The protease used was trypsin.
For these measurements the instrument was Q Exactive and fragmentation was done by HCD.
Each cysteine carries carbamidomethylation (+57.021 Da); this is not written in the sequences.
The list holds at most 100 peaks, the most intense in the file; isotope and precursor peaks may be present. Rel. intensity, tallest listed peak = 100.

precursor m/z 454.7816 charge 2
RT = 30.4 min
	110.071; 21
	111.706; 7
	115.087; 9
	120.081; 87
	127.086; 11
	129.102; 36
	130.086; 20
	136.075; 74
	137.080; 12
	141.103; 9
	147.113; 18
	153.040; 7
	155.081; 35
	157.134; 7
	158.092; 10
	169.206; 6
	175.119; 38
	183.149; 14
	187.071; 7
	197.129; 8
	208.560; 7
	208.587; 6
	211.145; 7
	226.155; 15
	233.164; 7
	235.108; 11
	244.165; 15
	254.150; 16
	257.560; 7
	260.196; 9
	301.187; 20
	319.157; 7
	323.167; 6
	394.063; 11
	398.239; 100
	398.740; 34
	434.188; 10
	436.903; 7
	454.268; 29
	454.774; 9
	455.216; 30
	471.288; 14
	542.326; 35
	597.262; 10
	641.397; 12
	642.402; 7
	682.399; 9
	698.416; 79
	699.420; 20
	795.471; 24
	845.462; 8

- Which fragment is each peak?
  internal PG-CO 127.086, y1-H2O 129.102, y1-NH3 130.086, y1 147.113, internal PG 155.081, a2 183.149, b2 211.145, y2-H2O 226.155, y2 244.165, internal PGV 254.150, y3 301.187, y9²⁺ 398.239, y9²⁺ isotope 398.740, y5 471.288, y6 542.326, y7 641.397, y7 isotope 642.402, y8 698.416, y8 isotope 699.420, y9 795.471

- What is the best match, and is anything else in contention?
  {"IPGVAGIGPK": "firm"}

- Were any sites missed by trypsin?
  Zero.

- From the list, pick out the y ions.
  y1, y2, y3, y5, y6, y7, y8 and y9.

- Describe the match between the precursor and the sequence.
  m/z calculated: 454.7818. Resulting error: -0.5 ppm.

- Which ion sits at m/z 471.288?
  That peak, m/z 471.288, is y5: the last 5 residues (GIGPK), charge 1+.